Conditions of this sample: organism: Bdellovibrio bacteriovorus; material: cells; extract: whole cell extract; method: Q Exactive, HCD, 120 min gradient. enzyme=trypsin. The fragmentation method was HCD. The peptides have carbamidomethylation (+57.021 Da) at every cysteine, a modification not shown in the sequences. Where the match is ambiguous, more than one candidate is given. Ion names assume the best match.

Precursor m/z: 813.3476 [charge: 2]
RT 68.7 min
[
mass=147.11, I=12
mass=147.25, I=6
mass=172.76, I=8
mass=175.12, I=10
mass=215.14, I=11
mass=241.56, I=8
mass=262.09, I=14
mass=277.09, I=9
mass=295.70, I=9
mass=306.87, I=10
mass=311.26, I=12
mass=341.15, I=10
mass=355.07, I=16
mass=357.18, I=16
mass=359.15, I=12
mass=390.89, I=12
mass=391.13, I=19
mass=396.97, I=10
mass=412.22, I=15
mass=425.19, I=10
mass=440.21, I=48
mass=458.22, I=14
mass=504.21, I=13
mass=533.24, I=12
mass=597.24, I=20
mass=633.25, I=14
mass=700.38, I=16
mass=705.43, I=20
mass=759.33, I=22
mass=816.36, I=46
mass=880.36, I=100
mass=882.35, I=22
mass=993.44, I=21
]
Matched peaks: 147.11 is y1, 425.19 is y3, 597.24 is y5, 880.36 is y8, 993.44 is y9, 357.18 is b3, 504.21 is b4, 633.25 is b5, 533.24 is y5-CH4SO, 759.33 is y7-CH4SO, 816.36 is y8-CH4SO, 440.21 is b4-CH4SO, 215.14 is a2, 341.15 is GPEG internal, 391.13 is ENM(+15.99) internal
Potential peptides:
  LENM(+15.99)EIGPEGDM(+15.99)MK: low, 50%
  LENM(+15.99)EIGPEGDMM(+15.99)K: low, 45%
The fragments leave the site open.
Protein: Valine--tRNA ligase (valS, Q6MQK8)